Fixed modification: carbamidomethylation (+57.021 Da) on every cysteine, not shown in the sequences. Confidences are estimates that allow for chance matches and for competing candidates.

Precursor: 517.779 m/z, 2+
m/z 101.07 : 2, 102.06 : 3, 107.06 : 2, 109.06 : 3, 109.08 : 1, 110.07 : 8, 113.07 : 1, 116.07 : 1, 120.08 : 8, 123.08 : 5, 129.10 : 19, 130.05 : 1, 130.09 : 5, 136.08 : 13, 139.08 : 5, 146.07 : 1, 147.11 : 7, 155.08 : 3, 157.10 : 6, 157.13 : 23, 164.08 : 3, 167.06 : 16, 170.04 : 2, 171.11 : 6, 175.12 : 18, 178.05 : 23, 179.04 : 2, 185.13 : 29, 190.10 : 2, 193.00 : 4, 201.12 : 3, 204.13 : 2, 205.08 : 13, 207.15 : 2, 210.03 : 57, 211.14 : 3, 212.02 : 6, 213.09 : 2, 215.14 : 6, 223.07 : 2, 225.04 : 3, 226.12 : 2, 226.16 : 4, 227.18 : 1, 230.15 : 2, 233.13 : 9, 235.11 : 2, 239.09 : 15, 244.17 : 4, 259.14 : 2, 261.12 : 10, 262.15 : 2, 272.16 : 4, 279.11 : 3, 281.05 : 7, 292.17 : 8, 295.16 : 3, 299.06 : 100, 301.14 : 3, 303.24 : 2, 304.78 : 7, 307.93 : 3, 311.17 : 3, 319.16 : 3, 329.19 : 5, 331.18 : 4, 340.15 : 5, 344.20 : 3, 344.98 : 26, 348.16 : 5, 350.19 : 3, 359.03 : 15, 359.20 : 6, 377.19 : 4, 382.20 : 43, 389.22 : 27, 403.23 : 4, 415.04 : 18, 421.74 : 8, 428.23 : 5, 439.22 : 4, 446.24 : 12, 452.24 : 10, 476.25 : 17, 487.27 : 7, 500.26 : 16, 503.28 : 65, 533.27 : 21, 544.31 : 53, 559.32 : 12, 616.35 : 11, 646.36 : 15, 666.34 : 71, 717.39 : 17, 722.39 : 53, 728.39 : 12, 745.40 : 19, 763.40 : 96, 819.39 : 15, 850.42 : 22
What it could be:
* LASPYKGIGE 98%
Mods: none | Cleavages seen: 6 of 9 | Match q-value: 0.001 | Source protein: ADP,ATP carrier protein (ABT, P27080) | Residues: 48-57 | Precursor neutral mass: 1033.543 Da | Peptide ends: one end was not made by the enzyme
Annotation: 102.06 imm. E, 130.05 y1-18, 136.08 imm. Y, 157.13 a2, 185.13 b2, 205.08 y2, 244.17 a3, 272.16 b3, 348.16 internal-SPY, 350.19 b7-18^2, 359.20 b7^2, 382.20 y7^2, 389.22 internal-PYK, 446.24 internal-PYKG, 476.25 internal-SPYK, 503.28 y5, 559.32 internal-PYKGI, 616.35 internal-PYKGIG, 666.34 y6, 717.39 b7, 745.40 y7-18, 763.40 y7, 850.42 y8

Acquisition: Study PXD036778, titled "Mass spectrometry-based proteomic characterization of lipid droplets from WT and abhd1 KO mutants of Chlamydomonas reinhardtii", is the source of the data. Species: Chlamydomonas reinhardtii. Conditions of this sample: material: isolated lipid droplets; treatment: nitrogen starvation; genotype: abhd1-2 knockout. Digestion of the proteins employed trypsin. MS instrument: Q Exactive HF.